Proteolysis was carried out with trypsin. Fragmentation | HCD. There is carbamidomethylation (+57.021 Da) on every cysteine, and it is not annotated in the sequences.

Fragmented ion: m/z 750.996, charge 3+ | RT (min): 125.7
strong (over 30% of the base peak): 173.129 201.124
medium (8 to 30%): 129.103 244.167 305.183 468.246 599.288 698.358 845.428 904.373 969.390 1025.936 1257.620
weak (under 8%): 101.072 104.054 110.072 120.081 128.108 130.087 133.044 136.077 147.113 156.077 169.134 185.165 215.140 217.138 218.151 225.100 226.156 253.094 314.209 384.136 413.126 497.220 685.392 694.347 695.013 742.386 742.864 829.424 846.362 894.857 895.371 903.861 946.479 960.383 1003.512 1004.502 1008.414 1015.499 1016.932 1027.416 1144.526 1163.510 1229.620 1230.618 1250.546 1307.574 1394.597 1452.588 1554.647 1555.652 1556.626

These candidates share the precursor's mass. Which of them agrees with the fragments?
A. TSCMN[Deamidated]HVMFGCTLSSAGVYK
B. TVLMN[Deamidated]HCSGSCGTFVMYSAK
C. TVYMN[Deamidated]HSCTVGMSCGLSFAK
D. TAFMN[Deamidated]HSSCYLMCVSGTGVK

B - TVLMN[Deamidated]HCSGSCGTFVMYSAK. Ion matches (b and y): 1 for A, 19 for B, 5 for C and 1 for D.

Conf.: 0.99
Assignments: a2 at 173.129; b2 at 201.124; y18^2+ at 1025.936; y5 at 599.288; y1-H2O at 129.103; y17^2+ at 969.390; y3 at 305.183; y7 at 845.428; y6 at 698.358; y4 at 468.246; y1 at 147.113; y16^2+ at 903.861; b3 at 314.209; immonium F at 120.081; y18-H2O^2+ at 1016.932; y2 at 218.151; y15^2+ at 846.362; internal N[Deamidated]H-CO at 225.100; y17-H2O^2+ at 960.383; y16-H2O^2+ at 894.857; y14 isotope at 1555.652; y1-NH3 at 130.087; y14 at 1554.647; y13 at 1394.597; y10 at 1163.510; internal LMN[Deamidated]H at 497.220; immonium H at 110.072; y8 at 946.479; immonium Y at 136.077; internal MN[Deamidated]H at 384.136; y12 at 1307.574; immonium M at 104.054; internal N[Deamidated]HC at 413.126; b18-H2O^2+ at 1008.414; immonium C(cam) at 133.044; internal N[Deamidated]H at 253.094; y11 at 1250.546